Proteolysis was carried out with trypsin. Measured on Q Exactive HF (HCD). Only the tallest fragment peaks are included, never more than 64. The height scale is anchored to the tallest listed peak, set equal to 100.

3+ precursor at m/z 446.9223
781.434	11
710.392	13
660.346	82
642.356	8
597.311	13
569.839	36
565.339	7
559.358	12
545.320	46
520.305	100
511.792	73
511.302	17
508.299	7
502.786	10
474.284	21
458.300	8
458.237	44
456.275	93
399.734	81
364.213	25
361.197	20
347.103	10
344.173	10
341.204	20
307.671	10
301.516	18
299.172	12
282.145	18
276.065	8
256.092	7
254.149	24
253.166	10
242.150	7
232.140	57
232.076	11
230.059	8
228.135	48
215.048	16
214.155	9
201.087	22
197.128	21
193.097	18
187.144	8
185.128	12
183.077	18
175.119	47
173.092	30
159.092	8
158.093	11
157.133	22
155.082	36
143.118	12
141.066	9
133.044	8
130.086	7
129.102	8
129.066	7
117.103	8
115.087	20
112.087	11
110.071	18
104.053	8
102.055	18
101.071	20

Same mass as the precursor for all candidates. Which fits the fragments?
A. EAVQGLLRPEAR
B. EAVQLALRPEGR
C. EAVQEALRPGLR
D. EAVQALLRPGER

Pick B, EAVQLALRPEGR.

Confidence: 99%
Annotation: 520.31 = y9++, 456.28 = y8++, 399.73 = y7++, 511.79 = y9-NH3++, 232.14 = y2, 228.14 = internal-VQ, 175.12 = y1, 458.24 = y4, 569.84 = y10++, 173.09 = a2, 364.21 = y6++, 157.13 = internal-LA-CO, 201.09 = b2, 101.07 = Q immonium, 282.15 = b3-H2O, 183.08 = b2-H2O, 102.06 = a1, 511.30 = y9-H2O++, 710.39 = y6-NH3, 597.31 = y5-NH3, 185.13 = internal-LA, 299.17 = internal-AVQ, 158.09 = y1-NH3, 112.09 = R-NH3 immonium, 781.43 = y7-NH3, 307.67 = y5++, 214.16 = internal-QL-CO, 242.15 = internal-QL
Probable second peptide in the scan: AC[Carbamidomethyl]DALWR/2 at m/z 446.21, with 232.08 = b2, 347.10 = b3, 361.20 = y2, 474.28 = y3, 545.32 = y4, 660.35 = y5